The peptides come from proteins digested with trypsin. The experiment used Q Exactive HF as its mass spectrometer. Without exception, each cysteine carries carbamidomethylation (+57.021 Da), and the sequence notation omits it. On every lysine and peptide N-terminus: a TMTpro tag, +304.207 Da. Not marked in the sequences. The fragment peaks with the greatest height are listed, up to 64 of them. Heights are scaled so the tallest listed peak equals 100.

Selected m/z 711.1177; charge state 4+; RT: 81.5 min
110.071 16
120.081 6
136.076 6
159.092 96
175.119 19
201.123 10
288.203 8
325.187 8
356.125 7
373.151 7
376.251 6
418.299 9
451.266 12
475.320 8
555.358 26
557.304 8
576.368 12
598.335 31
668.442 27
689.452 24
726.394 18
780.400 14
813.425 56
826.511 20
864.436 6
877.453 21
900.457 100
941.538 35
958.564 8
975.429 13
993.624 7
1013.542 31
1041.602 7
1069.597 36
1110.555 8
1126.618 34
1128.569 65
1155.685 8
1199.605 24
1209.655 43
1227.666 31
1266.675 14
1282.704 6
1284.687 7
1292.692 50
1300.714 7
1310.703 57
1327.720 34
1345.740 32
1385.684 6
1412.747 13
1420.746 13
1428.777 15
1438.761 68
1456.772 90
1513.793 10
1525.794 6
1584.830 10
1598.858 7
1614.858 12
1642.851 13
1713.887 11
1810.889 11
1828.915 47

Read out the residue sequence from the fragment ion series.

Charge 4+ and m/z 711.1177 put the neutral mass of the precursor at 2840.442 Da.

The y-ion series, read from the C-terminus, with a start of 19.018 (water plus a proton):
y1 175.119: +156.101 = R
y2 288.203: +113.084 = L/I
y3 451.266: +163.063 = Y
y4 598.335: +147.069 = F
y5 726.394: +128.059 = Q
y6 813.425: +87.031 = S
y7 900.457: +87.032 = S
y8 1013.542: +113.085 = L/I
y9 1128.569: +115.027 = D
y10 1199.605: +71.036 = A
y11 1385.684: +186.079 = W
MH+ exceeds the last y ion by 1455.76, corresponding to an open gap

Series: b; read from: N-terminus; start: a proton (1.007):
b1 376.251: +375.244 = A with the terminal +304.21
b2 475.320: +99.069 = V
b3 576.368: +101.048 = T
b4 689.452: +113.084 = L/I
b5 826.511: +137.059 = H
b6 941.538: +115.027 = D
b7 1069.597: +128.059 = Q
b8 1126.618: +57.021 = G
b9 1227.666: +101.048 = T
b11 1456.772: +229.106 = perhaps Q + T (order unknown)
b12 1642.851: +186.079 = W
b13 1713.887: +71.036 = A
b14 1828.915: +115.028 = D

What the steps support is AVTLHDQGT<229.106>WADLSSQFYLR; they leave the rest open. Each L may be isoleucine.

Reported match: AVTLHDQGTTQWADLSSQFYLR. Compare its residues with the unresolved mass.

229.106: TQ, 229.106 by calculation
Calculated mass 2840.442 Da; observed 2840.442 Da.

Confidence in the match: 0.99
Peak annotations:
- Imm-H, 110.07
- Imm-F, 120.08
- Imm-Y, 136.08
- Imm-W, 159.09
- y1, 175.12
- internal VT, 201.12
- y2, 288.20
- internal WAD, 373.15
- b1, 376.25
- y3, 451.27
- b2, 475.32
- b3, 576.37
- y4, 598.34
- b4, 689.45
- y5, 726.39
- y6, 813.43
- b5, 826.51
- y7, 900.46
- b6, 941.54
- y8, 1013.54
- a7, 1041.60
- b7, 1069.60
- y9-H2O, 1110.56
- b8, 1126.62
- y9, 1128.57
- y10, 1199.61
- b9-H2O, 1209.66
- b9, 1227.67
- b10-H2O, 1310.70
- y11, 1385.68
- a11, 1428.78
- b11-H2O, 1438.76
- b11, 1456.77
- a12, 1614.86
- b12, 1642.85
- b13, 1713.89
- b14-H2O, 1810.89
- b14, 1828.92